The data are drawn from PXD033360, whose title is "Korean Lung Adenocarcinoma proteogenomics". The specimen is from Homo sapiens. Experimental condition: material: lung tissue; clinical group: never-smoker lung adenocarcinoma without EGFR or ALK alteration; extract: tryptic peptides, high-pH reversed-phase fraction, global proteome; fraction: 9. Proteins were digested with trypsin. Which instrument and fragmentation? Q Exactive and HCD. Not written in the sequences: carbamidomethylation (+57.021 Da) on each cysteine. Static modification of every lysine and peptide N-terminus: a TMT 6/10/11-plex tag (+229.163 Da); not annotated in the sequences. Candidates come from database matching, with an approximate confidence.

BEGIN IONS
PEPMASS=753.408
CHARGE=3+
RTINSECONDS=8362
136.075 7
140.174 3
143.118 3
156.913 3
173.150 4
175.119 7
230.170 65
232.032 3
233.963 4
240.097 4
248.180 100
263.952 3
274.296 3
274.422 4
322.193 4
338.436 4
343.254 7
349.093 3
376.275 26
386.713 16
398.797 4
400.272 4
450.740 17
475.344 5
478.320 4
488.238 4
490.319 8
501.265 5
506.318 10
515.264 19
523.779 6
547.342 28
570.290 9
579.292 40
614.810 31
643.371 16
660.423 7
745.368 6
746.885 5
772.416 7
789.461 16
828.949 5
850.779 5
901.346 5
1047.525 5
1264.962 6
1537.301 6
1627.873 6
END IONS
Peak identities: 376.275: y1 +K, 490.319: y2 +N, 547.342: y3 +G, 660.423: y4 +L, 789.461: y5 +E, 343.254: b1 +I, 506.318: b2 +Y, 643.371: b3 +H, 322.193: b3 2+, 772.416: b4 +E, 386.713: b4 2+, 450.740: b5 2+ +Q, 515.264: b6 2+ +E, 579.292: b7 2+ +Q, 614.810: b8 2+ +A, 570.290: b7-H2O 2+, 478.320: a2, 136.075: Y immonium, 230.170: tag ion
Peptide call: IYHEQEQALQELGNK
ID confidence: 99%
Monoisotopic mass: 2257.2108 Da
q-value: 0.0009
Protein match: RUN and FYVE domain-containing protein 2 (RUFY2, Q8WXA3)
Taxon: Homo sapiens
Observed mass: 2257.202 Da
Order taken from the database: L9-Q10